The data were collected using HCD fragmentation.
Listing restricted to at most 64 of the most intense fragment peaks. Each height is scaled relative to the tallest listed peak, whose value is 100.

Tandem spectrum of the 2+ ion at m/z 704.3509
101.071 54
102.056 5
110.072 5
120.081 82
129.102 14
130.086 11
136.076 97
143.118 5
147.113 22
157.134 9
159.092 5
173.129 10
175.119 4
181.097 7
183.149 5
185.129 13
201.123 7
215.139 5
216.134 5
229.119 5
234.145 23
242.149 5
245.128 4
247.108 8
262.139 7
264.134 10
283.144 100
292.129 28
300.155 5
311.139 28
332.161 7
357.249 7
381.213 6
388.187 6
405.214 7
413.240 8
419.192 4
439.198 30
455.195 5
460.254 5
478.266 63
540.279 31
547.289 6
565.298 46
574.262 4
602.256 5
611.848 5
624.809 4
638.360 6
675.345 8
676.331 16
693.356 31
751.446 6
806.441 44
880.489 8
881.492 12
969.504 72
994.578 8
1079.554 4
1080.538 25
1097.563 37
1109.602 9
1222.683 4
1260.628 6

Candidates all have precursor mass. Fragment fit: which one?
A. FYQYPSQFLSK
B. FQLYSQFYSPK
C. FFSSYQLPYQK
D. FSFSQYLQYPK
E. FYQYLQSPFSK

Candidate E. In terms of matched b and y ions, the counts are 9 for A, 2 for B, 2 for C, 2 for D and 13 for E.

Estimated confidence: 99%
Peaks accounted for:
283.144 a2
136.076 imm. Y
120.081 imm. F
969.504 y8
478.266 y4
101.071 imm. Q
565.298 y5
806.441 y7
1097.563 y9
540.279 y9-18^2
693.356 y6
439.198 b3
292.129 internal-YQ
311.139 b2
1080.538 y9-17
234.145 y2
147.113 y1
676.331 y6-17
129.102 y1-18
130.086 y1-17
264.134 internal-YQ-28
675.345 y6-18
332.161 internal-SPF
405.214 internal-QYL
1260.628 y10
381.213 y3
547.289 y5-18
455.195 internal-YQY
460.254 y4-18
216.134 y2-18
602.256 b4
242.149 internal-LQ
1079.554 y9-18
574.262 a4
245.128 internal-PF
419.192 internal-SPFS